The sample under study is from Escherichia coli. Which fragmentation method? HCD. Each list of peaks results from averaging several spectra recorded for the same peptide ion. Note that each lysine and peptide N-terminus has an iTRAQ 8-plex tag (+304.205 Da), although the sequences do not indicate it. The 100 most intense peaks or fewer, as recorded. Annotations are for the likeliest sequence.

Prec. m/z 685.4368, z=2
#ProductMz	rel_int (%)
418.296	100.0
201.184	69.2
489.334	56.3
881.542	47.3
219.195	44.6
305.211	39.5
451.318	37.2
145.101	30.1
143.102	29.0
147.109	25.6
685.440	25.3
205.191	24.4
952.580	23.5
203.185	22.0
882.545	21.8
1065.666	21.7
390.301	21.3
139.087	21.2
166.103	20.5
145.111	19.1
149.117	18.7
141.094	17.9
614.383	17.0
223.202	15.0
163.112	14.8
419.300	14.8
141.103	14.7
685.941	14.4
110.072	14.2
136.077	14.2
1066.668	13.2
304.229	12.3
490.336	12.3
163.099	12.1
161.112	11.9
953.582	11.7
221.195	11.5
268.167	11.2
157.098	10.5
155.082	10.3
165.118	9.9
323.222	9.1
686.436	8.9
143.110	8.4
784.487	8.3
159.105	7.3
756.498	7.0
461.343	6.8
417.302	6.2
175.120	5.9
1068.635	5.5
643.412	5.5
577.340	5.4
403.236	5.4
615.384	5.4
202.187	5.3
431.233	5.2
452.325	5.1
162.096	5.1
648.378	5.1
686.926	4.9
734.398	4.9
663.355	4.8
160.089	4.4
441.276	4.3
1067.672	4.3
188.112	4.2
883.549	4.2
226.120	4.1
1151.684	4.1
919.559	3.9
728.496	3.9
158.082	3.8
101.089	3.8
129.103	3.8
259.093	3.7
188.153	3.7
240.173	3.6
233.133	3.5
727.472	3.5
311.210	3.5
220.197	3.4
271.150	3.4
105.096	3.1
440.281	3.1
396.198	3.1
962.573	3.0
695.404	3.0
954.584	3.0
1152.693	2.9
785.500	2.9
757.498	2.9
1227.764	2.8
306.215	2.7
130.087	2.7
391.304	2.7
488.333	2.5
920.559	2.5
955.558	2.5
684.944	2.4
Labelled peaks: 451.318 y1 +K, 614.383 y2 +Y, 727.472 y3 +L, 784.487 y4 +G, 881.542 y5 +P, 441.276 y5 2+, 952.580 y6 +A, 418.296 b1 +I, 489.334 b2 +A, 643.412 b4 +PG, 756.498 b5 +L, 919.559 b6 +Y, 390.301 a1, 461.343 a2, 728.496 a5, 685.440 precursor 2+, 226.120 internal APG, 268.167 internal PGL, 431.233 internal PGLY, 136.077 immonium Y, 305.211 intact tag, 306.215 intact tag 13C, 391.304 a1 13C, 419.300 b1 13C, 452.325 y1 13C, 490.336 b2 13C, 615.384 y2 13C, 685.941 precursor 2+ 13C, 686.436 precursor 2+ 13C2, 686.926 precursor 2+ 13C3, 757.498 b5 13C, 785.500 y4 13C, 882.545 y5 13C, 883.549 y5 13C2, 920.559 b6 13C, 953.582 y6 13C, 954.584 y6 13C2
Sequence: IAPGLYK, almost certain, 99%
PTMs: only the fixed ones
Calculated mass: 1368.8590 Da
Protein: Pantothenate synthetase (panC, P31663)
Residues: 200-206
Organism: Escherichia coli
Residues whose order the peaks leave open: none